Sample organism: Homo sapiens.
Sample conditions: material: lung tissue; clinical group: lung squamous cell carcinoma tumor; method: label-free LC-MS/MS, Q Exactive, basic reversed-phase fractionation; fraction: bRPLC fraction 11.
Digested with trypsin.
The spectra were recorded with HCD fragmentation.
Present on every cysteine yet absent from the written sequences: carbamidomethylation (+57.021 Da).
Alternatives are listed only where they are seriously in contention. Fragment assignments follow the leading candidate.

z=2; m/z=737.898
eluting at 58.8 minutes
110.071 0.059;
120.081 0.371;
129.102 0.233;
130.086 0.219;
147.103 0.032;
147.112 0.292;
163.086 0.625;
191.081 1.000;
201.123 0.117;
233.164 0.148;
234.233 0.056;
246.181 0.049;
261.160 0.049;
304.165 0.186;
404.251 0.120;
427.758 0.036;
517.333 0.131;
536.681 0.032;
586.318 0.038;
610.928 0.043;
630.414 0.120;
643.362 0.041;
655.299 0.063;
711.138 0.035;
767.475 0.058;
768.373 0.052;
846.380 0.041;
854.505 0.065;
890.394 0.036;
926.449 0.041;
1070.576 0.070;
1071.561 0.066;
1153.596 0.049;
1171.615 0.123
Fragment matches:
147.112	y1 +K
246.181	y2 +V
404.251	y4 +SA
517.333	y5 +L
630.414	y6 +L
767.475	y7 +H
854.505	y8 +S
427.758	y8++
1070.576	y10 +DT
586.318	y11++ +T
191.081	b1 +[+43.0058]-F
304.165	b2 +L
129.102	y1-H2O
130.086	y1-NH3
163.086	a1
201.123	internal-LS
110.071	imm H
120.081	imm F
Top hit: [+43.0058]-FLTDTSHLLSAVK, probability 99%
Modifications: carbamylation on the N-terminus
Calculated mass: 1473.7827 Da
Explained intensity: 81%
Organism: Homo sapiens
Measured neutral mass: 1473.781 Da